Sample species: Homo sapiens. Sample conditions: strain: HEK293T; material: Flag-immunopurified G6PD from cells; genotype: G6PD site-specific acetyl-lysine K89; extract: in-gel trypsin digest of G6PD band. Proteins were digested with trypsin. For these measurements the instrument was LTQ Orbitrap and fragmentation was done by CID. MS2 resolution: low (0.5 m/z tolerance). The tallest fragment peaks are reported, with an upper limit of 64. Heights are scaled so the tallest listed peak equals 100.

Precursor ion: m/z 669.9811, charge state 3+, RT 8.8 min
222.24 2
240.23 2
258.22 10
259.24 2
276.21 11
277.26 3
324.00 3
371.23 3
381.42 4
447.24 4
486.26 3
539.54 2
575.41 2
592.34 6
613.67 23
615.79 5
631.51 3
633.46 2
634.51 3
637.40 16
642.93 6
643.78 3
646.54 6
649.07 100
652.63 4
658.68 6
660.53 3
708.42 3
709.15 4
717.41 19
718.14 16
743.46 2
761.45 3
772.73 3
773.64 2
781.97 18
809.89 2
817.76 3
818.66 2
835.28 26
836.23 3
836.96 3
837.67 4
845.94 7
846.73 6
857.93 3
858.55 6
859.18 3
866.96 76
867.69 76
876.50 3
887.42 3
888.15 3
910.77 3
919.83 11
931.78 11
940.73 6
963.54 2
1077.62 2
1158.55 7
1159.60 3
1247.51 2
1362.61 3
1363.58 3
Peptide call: VAM(+15.99)EKPASTNSDDVRDEK
Reliability: 0.99
Elemental formula: C80H134N24O34S | Intensity explained: 37% | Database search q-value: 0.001 | Protein: Glucose-6-phosphate 1-dehydrogenase (G6PD, P11413) | Species: Homo sapiens | Measured neutral mass: 2006.921 Da
Fragment matches: 258.22 y2-H2O; 276.21 y2; 381.42 y6^2; 447.24 b4; 539.54 y9^2; 575.41 b5; 613.67 y16^3; 637.40 y17^3; 646.54 y5; 717.41 y13^2; 761.45 y6; 845.94 y15^2; 866.96 b16^2; 876.50 y7; 919.83 y16^2; 931.78 b17^2; 963.54 y8; 1077.62 y9; 1362.61 b13; 1363.58 b13 M+1